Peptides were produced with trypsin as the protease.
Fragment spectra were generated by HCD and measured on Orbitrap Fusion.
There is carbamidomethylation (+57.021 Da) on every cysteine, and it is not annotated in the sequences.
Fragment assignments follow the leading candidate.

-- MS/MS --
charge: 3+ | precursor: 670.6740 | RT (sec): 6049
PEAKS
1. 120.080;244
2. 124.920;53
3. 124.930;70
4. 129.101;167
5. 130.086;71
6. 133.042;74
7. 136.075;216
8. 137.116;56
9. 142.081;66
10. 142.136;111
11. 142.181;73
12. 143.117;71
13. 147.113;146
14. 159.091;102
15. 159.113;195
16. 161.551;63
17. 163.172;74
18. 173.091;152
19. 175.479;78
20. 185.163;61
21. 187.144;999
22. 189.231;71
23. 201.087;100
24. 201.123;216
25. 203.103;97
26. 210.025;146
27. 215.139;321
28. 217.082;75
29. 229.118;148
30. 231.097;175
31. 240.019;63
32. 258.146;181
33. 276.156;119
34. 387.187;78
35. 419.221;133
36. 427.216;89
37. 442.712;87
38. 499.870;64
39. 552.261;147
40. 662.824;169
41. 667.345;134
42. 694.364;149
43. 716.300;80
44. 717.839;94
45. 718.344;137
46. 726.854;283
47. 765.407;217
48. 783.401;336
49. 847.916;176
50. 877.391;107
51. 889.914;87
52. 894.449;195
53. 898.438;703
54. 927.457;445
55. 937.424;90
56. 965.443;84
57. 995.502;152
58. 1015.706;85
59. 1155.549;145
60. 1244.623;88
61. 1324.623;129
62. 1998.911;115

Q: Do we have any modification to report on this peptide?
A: Yes (deamidation on Q12).

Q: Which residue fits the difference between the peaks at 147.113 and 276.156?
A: The step is 129.043; glutamate (E) has residue mass 129.043 and matches it.

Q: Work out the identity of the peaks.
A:
m/z 147.113: y1
m/z 276.156: y2
m/z 203.103: y3²⁺
m/z 552.261: y4
m/z 662.824: y11²⁺
m/z 726.854: y12²⁺
m/z 783.401: y13²⁺
m/z 847.916: y14²⁺
m/z 898.438: y15²⁺
m/z 215.139: b2
m/z 129.101: y1-H2O
m/z 130.086: y1-NH3
m/z 258.146: y2-H2O
m/z 387.187: y3-H2O
m/z 717.839: y12-H2O²⁺
m/z 718.344: y12-NH3²⁺
m/z 427.216: b4-H2O
m/z 187.144: a2
m/z 173.091: TA internal
m/z 231.097: TE internal
m/z 120.080: imm. F

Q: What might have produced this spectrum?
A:
1. TLTEIQSTADRQ(deam)IFEEK - good, 90%

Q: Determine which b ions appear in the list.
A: b2.

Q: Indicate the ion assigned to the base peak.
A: The peak at m/z 187.144 belongs to a2, i.e. the first 2 residues (TL), charge 1+, minus CO.